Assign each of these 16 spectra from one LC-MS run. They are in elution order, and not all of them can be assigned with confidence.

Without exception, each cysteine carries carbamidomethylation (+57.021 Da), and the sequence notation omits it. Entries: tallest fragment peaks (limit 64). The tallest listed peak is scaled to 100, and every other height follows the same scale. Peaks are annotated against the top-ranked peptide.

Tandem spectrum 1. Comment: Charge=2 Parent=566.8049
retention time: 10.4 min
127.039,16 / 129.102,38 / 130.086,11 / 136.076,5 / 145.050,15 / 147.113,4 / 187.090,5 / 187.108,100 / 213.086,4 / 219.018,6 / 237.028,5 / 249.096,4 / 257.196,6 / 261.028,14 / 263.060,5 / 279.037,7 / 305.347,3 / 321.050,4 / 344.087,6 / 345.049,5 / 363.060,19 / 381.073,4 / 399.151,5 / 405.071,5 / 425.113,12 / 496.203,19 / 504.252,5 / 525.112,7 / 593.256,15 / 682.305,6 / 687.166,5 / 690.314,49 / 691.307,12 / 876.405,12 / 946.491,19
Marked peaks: 187.11 (y2 +PA); 682.31 (y7); 876.41 (y9 +PP); 257.20 (b2 +KK); 946.49 (b9); 399.15 (PDAD internal); 496.20 (PPDAD internal); 593.26 (PPPDAD internal)
Suggested sequence: KKPPPPDADPA
Conf.: tentative, 50%

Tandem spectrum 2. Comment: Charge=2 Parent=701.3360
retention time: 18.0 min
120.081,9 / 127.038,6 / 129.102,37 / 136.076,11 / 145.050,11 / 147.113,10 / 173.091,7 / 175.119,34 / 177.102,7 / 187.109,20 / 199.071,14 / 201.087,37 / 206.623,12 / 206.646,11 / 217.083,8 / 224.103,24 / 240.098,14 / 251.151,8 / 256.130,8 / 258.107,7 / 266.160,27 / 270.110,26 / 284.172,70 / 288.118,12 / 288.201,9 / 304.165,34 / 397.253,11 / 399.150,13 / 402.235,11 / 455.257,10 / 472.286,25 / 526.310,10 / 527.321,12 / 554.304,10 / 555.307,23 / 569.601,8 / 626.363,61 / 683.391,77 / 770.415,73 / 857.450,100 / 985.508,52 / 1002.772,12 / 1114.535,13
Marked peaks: 175.12 (y1 +R); 288.20 (y2 +L); 472.29 (y4 +PS); 626.36 (y6 +PG); 683.39 (y7 +G); 770.42 (y8 +S); 857.45 (y9 +S); 985.51 (y10 +Q); 1114.54 (y11 +E); 217.08 (b2 +ES); 288.12 (b3 +A); 455.26 (y4-NH3); 199.07 (b2-H2O); 270.11 (b3-H2O); 399.15 (b4-H2O); 173.09 (AE-CO internal); 201.09 (AE internal); 240.10 (EQ-H2O internal); 258.11 (EQ internal)
Suggested sequence: ESAEQSSGPGPSLR
Conf.: confident, 99%

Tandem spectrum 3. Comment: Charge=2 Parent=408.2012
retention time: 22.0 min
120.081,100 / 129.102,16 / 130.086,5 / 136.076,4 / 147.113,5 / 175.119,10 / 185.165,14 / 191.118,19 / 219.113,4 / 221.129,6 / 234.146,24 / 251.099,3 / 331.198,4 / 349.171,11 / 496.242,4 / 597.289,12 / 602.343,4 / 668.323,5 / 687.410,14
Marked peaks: 147.11 (y1 +K); 234.15 (y2 +S); 349.17 (y3 +D); 496.24 (y4 +F); 597.29 (y5 +T); 668.32 (y6 +A); 219.11 (b2 +FA); 129.10 (y1-H2O); 130.09 (y1-NH3); 191.12 (a2); 120.08 (F immonium)
Suggested sequence: FATFDSK
Conf.: confident, 99%

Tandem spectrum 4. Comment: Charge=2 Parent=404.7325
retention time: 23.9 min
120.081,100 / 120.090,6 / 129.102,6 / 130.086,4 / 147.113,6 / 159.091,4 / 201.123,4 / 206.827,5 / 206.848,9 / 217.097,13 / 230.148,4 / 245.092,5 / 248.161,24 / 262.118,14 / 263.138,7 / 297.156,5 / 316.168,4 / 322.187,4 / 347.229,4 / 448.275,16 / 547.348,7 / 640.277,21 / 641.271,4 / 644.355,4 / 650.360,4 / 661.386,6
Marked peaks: 147.11 (y1 +K); 248.16 (y2 +T); 347.23 (y3 +V); 448.28 (y4 +T); 547.35 (y5 +V); 661.39 (y6 +N); 262.12 (b2 +FN); 129.10 (y1-H2O); 130.09 (y1-NH3); 230.15 (y2-H2O); 644.36 (y6-NH3); 322.19 (y6-H2O^2); 245.09 (b2-NH3); 201.12 (VT internal); 120.08 (F immonium)
Suggested sequence: FNVTVTK
Conf.: confident, 99%

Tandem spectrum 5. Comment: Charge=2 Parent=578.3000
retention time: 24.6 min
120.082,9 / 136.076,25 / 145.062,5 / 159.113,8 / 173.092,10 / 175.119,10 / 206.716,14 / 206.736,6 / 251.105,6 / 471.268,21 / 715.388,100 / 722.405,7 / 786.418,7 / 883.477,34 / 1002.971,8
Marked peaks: 175.12 (y1 +R); 471.27 (y5); 715.39 (y7 +PF); 786.42 (y8 +A); 883.48 (y9 +P); 120.08 (F immonium)
Suggested sequence: ASNPAPFPAGAR
Conf.: fairly confident, 90%

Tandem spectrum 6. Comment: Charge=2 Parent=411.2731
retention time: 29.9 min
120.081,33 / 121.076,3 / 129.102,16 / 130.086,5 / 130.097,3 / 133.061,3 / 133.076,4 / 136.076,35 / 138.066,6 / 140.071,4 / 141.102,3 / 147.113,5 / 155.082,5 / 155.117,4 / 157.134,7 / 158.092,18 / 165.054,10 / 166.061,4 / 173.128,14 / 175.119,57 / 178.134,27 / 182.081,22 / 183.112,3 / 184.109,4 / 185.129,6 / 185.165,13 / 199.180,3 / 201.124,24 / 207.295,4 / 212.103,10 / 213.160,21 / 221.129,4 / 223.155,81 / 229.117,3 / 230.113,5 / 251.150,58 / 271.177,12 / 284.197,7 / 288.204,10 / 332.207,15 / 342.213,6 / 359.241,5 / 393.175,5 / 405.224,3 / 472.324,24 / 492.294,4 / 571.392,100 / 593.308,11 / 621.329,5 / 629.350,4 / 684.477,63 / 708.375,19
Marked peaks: 175.12 (y1 +R); 288.20 (y2 +L); 359.24 (y3 +A); 472.32 (y4 +L); 571.39 (y5 +V); 684.48 (y6 +L); 251.15 (b2 +HL); 158.09 (y1-NH3); 271.18 (y2-NH3); 342.21 (y3-NH3); 332.21 (b3-H2O); 223.16 (a2); 157.13 (LA-CO internal); 185.13 (LA internal); 185.17 (LV-CO internal); 213.16 (LV internal); 284.20 (VLA internal)
Suggested sequence: HLVLALR
Conf.: confident, 99%

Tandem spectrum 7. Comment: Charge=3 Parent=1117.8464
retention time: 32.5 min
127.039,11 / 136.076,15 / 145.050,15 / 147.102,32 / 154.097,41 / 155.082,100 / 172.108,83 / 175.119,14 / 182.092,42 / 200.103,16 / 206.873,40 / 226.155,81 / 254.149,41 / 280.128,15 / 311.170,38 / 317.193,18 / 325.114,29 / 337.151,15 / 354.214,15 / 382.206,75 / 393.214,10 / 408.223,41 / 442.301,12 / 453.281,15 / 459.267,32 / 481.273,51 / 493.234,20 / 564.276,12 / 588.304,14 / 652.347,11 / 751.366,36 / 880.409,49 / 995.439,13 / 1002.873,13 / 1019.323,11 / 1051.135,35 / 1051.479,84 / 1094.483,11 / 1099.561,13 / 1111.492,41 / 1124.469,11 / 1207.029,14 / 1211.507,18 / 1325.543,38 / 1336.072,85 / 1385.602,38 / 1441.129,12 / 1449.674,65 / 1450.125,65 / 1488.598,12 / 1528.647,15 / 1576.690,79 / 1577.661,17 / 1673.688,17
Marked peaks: 175.12 (y1 +R); 317.19 (y3 +AA); 459.27 (y5 +AA); 588.30 (y6 +E); 751.37 (y7 +Y); 880.41 (y8 +E); 995.44 (y9 +D); 1124.47 (y10 +E); 1211.51 (y11 +S); 1325.54 (y12 +N); 1488.60 (y13 +Y); 1673.69 (y16 +GAG); 1207.03 (y22^2); 1336.07 (y26^2); 1385.60 (y27^2 +V); 1051.14 (y32^3); 200.10 (b2 +QA); 1449.67 (b16); 1528.65 (y14-NH3); 1441.13 (y29-NH3^2); 182.09 (b2-H2O); 280.13 (b3-NH3); 337.15 (b4-NH3); 493.23 (b6-NH3); 564.28 (b7-NH3); 172.11 (a2); 1111.49 (precursor-H2O^3); 254.15 (PGV internal); 311.17 (PGVG internal); 382.21 (PGVGA internal); 481.27 (PGVGAV internal); 136.08 (Y immonium); 1051.48 (y32^3 13C)
Suggested sequence: QAPGVGAVGGGSPEREEVGAGYNSEDEYEAAAAR selected as M+1
Conf.: fairly confident, 90%

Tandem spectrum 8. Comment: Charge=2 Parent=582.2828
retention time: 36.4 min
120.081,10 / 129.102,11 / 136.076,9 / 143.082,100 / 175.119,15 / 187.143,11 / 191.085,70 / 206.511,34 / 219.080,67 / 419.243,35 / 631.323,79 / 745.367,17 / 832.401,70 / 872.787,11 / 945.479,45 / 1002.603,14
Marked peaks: 175.12 (y1 +R); 419.24 (y3 +LM); 631.32 (y5 +PD); 745.37 (y6 +N); 832.40 (y7 +S); 945.48 (y8 +L); 219.08 (b2 +SM); 191.09 (a2)
Suggested sequence: SMLSNPDLMR
Conf.: confident, 99%

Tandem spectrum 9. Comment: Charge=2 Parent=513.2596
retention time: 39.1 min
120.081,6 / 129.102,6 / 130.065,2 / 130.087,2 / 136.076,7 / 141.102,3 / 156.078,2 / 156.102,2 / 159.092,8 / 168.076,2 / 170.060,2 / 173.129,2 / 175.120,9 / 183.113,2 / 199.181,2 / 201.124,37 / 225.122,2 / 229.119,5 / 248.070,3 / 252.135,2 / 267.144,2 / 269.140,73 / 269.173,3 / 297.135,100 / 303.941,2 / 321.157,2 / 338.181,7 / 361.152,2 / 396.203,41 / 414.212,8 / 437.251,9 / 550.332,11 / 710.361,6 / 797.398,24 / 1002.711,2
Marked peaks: 175.12 (y1 +R); 338.18 (y2 +Y); 437.25 (y3 +V); 550.33 (y4 +L); 710.36 (y5 +C); 797.40 (y6 +S); 229.12 (b2 +DL); 321.16 (y2-NH3); 201.12 (a2); 361.15 (LSC internal); 136.08 (Y immonium)
Suggested sequence: DLSCLVYR
Conf.: confident, 99%

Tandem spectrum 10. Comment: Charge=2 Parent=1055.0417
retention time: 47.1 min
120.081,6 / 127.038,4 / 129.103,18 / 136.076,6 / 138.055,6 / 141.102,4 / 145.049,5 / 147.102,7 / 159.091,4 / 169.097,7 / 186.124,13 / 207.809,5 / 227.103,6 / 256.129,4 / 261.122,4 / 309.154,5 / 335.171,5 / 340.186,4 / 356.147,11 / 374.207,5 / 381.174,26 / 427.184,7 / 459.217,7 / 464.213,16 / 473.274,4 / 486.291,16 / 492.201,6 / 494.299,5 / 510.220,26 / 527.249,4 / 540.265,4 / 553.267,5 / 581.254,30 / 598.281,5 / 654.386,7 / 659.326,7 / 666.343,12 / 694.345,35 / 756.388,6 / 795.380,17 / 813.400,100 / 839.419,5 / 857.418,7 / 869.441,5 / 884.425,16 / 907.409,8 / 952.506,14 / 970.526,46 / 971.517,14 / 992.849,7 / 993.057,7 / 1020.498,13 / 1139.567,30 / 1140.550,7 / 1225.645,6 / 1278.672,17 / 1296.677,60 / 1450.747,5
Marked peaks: 659.33 (y6); 813.40 (y8 +PG); 884.43 (y9 +A); 1139.57 (y12 +PAS); 459.22 (b5); 756.39 (b8 +PSL); 970.53 (b10 +TL); 1225.65 (b13 +PAS); 1296.68 (b14 +A); 1450.75 (b16 +PG); 795.38 (y8-H2O); 839.42 (b9-H2O); 952.51 (b10-H2O); 1278.67 (b14-H2O); 141.10 (PA-CO internal); 169.10 (PA internal); 186.12 (GK internal); 227.10 (PE internal); 256.13 (PAS internal); 356.15 (PEE internal); 381.17 (PGPE internal); 427.18 (PEEA internal); 510.22 (PGPEE internal); 540.27 (PEEAL internal); 581.25 (PGPEEA internal)
Suggested sequence: GSEGKPSLTLPASAPGPEEALT
Conf.: fairly confident, 90%

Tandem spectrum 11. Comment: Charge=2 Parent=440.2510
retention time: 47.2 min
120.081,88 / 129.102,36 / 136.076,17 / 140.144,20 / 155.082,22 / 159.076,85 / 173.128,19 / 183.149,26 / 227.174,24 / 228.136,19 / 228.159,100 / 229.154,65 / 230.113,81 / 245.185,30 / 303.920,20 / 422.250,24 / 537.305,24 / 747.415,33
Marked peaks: 229.15 (y2 +PL); 537.31 (y6); 159.08 (b2 +TG); 230.11 (b3 +A)
Suggested sequence: TGALPGPGPL
Conf.: leaning, 80%

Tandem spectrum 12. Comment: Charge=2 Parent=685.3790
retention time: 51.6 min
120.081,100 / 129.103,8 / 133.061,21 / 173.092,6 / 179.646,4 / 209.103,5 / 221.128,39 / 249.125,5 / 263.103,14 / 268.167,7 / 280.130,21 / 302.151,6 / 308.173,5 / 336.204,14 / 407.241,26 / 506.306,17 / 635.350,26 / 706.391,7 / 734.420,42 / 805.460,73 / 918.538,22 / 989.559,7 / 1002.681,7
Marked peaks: 133.06 (y1 +N); 280.13 (y2 +F); 336.20 (b3 +VVH); 407.24 (b4 +A); 506.31 (b5 +V); 635.35 (b6 +E); 734.42 (b7 +V); 805.46 (b8 +A); 918.54 (b9 +L); 263.10 (y2-NH3); 173.09 (AT internal); 209.10 (HA internal); 221.13 (TF-CO internal); 249.13 (TF internal); 308.17 (VHA internal); 120.08 (F immonium)
Suggested sequence: VVHAVEVALATFN
Conf.: confident, 99%

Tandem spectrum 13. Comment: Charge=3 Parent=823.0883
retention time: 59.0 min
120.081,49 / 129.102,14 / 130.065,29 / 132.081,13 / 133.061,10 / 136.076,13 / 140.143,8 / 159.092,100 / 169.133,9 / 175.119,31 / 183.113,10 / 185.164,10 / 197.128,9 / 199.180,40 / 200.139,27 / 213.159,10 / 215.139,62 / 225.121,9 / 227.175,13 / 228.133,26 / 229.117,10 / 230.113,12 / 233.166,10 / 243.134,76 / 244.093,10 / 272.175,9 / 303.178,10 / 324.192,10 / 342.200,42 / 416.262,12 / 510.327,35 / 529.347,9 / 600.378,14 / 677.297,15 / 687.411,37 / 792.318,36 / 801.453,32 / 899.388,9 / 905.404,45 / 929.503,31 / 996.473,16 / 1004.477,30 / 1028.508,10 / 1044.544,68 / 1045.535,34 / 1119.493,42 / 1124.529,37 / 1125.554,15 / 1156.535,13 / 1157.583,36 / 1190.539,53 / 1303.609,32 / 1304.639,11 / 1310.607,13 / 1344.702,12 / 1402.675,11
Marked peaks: 175.12 (y1 +R); 303.18 (y2 +Q); 416.26 (y3 +L); 529.35 (y4 +L); 600.38 (y5 +A); 687.41 (y6 +S); 801.45 (y7 +N); 929.50 (y8 +Q); 1044.54 (y9 +D); 227.18 (b2 +IL); 342.20 (b3 +N[+0.9840]); 996.47 (b9); 1124.53 (b10 +Q); 1310.61 (b11 +W); 324.19 (b3-H2O); 199.18 (a2); 159.09 (W immonium)
Suggested sequence: ILN[+0.9840]AHMDSLQWIDQNSALLQR
Conf.: fairly confident, 95%

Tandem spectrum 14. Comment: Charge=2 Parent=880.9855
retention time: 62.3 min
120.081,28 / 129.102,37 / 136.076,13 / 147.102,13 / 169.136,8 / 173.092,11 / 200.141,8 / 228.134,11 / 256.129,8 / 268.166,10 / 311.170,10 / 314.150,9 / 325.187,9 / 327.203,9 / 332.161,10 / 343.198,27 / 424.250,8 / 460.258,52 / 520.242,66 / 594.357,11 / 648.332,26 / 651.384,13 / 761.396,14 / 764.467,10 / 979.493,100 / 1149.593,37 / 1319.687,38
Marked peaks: 520.24 (y5); 648.33 (y6 +K); 979.49 (y9 +PSF); 1149.59 (y11 +GL); 1319.69 (y13 +GL); 173.09 (b2 +AT); 343.20 (b4 +IG); 268.17 (b3-H2O); 325.19 (b4-H2O); 424.25 (b5-H2O); 594.36 (b7-H2O); 651.38 (b8-H2O); 764.47 (b9-H2O); 228.13 (GLG internal); 314.15 (PSF-H2O internal); 327.20 (IGVG internal); 332.16 (PSF internal); 460.26 (PSFK internal); 120.08 (F immonium)
Suggested sequence: ATIGVGLGLPSFKPGFAE
Conf.: fairly confident, 90%

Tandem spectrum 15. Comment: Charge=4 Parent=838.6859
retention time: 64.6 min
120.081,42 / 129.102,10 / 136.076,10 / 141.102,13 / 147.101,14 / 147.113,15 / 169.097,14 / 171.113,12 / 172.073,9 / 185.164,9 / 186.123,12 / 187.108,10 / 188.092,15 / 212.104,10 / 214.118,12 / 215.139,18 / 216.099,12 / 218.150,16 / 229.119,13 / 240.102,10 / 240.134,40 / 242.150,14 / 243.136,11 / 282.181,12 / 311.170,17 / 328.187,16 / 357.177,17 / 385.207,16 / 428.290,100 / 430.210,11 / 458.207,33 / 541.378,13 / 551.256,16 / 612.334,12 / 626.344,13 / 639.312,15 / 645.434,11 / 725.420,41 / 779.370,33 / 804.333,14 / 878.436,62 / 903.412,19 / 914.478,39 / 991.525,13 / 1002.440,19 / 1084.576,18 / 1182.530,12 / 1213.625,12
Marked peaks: 147.11 (y1 +K); 218.15 (y2 +A); 428.29 (y4 +PI); 541.38 (y5 +I); 914.48 (y8 +EED); 1084.58 (y10 +AV); 1213.63 (y11 +E); 242.15 (b2 +IQ); 357.18 (b3 +D); 626.34 (b6 +VGL); 725.42 (b7 +V); 129.10 (y1-H2O); 214.12 (GGV internal); 216.10 (SGA internal); 240.13 (PAA internal); 282.18 (PIA internal); 311.17 (PAAA internal); 385.21 (DVGL internal)
Suggested sequence: IQDVGLVPMGGVM[+15.9949]SGAVPAAAAQEAVEEDIPIAK selected as M+2
Conf.: doubtful, 35%
Runners-up: IQDVGLVPM[+15.9949]GGVMSGAVPAAAAQEAVEEDIPIAK selected as M+2 - doubtful, 30%; IQDVGLVPMGGVMSGAVP[+15.9949]AAAAQEAVEEDIPIAK selected as M+2 - doubtful, 10%; IQDVGLVP[+15.9949]MGGVMSGAVPAAAAQEAVEEDIPIAK selected as M+2 - doubtful, 10%

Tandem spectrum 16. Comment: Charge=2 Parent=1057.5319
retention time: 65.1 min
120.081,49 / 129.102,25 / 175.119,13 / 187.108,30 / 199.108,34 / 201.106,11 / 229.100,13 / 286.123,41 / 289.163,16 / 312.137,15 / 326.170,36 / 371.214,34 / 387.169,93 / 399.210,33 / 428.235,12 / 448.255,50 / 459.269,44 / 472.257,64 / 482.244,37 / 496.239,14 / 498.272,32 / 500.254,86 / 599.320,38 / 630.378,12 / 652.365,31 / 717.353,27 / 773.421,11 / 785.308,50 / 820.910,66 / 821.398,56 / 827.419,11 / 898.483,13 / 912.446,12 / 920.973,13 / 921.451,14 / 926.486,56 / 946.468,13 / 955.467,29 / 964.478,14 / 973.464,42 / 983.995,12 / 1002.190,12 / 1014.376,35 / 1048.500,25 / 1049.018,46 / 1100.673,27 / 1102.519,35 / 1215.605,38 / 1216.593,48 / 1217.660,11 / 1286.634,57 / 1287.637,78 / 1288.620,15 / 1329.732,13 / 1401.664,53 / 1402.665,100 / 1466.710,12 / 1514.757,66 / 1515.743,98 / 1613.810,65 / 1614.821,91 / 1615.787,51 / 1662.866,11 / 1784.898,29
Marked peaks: 175.12 (y1 +R); 289.16 (y2 +N); 459.27 (y4 +GI); 717.35 (y6 +EE); 973.46 (y8 +QQ); 1102.52 (y9 +E); 1215.61 (y10 +L); 1286.63 (y11 +A); 1401.66 (y12 +D); 1514.76 (y13 +L); 1613.81 (y14 +V); 199.11 (b2 +TP); 387.17 (b4 +MG); 500.25 (b5 +I); 599.32 (b6 +V); 827.42 (b8 +LD); 898.48 (b9 +A); 955.47 (y8-H2O); 312.14 (b3-H2O); 482.24 (b5-H2O); 472.26 (a5); 1048.50 (precursor-NH3^2); 286.12 (PMG internal); 399.21 (PMGI internal); 1287.64 (y11 13C); 1402.67 (y12 13C); 1614.82 (y14 13C)
Suggested sequence: TPMGIVLDALEQQEEGINR selected as M+1
Conf.: fairly confident, 90%

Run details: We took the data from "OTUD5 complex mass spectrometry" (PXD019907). Sample organism: Homo sapiens. Nuclear extracts of stable Flag-OTUD5 Hep3B cells; anti-Flag M2 bead immunoprecipitation; LC-MS/MS on Q Exactive HF (75 min gradient). Sample conditions: strain: Hep3B; material: nuclear extract; genotype: stable Flag-OTUD5 overexpression; treatment: bait: Flag-OTUD5; medium: DMEM with 10% FBS; extract: anti-Flag M2 immunoprecipitation. Protease for the digest: trypsin. Instrument = Q Exactive HF; fragmentation = HCD.